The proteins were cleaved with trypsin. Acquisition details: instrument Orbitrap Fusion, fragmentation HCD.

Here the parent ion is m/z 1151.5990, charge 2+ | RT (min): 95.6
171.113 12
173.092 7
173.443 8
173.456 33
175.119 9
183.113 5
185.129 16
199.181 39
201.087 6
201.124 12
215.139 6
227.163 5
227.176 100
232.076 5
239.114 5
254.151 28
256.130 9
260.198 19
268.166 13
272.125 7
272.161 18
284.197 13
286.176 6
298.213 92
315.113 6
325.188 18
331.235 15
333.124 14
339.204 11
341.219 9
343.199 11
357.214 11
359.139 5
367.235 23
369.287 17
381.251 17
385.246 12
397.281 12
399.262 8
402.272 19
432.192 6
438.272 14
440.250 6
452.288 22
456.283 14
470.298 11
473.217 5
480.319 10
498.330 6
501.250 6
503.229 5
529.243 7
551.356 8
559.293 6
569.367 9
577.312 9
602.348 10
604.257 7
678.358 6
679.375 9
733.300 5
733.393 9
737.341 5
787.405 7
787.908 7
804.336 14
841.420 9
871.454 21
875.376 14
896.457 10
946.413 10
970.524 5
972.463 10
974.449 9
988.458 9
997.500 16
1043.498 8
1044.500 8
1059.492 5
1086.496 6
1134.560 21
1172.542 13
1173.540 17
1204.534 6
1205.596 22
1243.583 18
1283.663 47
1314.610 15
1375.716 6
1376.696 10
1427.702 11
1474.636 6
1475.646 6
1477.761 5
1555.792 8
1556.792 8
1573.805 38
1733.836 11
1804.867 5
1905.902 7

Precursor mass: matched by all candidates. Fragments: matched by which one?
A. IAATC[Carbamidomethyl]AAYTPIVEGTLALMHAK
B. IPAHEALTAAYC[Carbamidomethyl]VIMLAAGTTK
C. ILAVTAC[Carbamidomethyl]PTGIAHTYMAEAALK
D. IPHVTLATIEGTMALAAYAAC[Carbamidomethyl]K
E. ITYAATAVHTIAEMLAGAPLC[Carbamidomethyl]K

ILAVTAC[Carbamidomethyl]PTGIAHTYMAEAALK (C). Matched b and y ions by option: 2 for A, 0 for B, 19 for C, 0 for D and 1 for E.

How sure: 0.99
Annotated peaks:
a2	199.181
b2	227.176
int AVT-H2O	254.151
int PTG	256.130
y2	260.198
int AEA	272.125
int AVT	272.161
int LAV	284.197
b3	298.213
int TAC[Carbamidomethyl]-H2O	315.113
y3	331.235
int TAC[Carbamidomethyl]	333.124
int AVTA	343.199
int C[Carbamidomethyl]PT	359.139
a4	369.287
y4-NH3	385.246
b4	397.281
y4	402.272
int VTAC[Carbamidomethyl]	432.192
int PTGIA	440.250
int AHTY	473.217
b5-H2O	480.319
b5	498.330
b6-H2O	551.356
b6	569.367
int PTGIAH	577.312
y6	602.348
y7	733.393
y15 2+	787.405
y15 2+ iso1	787.908
y8	896.457
y9	997.500
y10	1134.560
y11	1205.596
y13	1375.716
y15-H2O	1555.792
y15-NH3	1556.792
y15	1573.805
y16	1733.836
y17	1804.867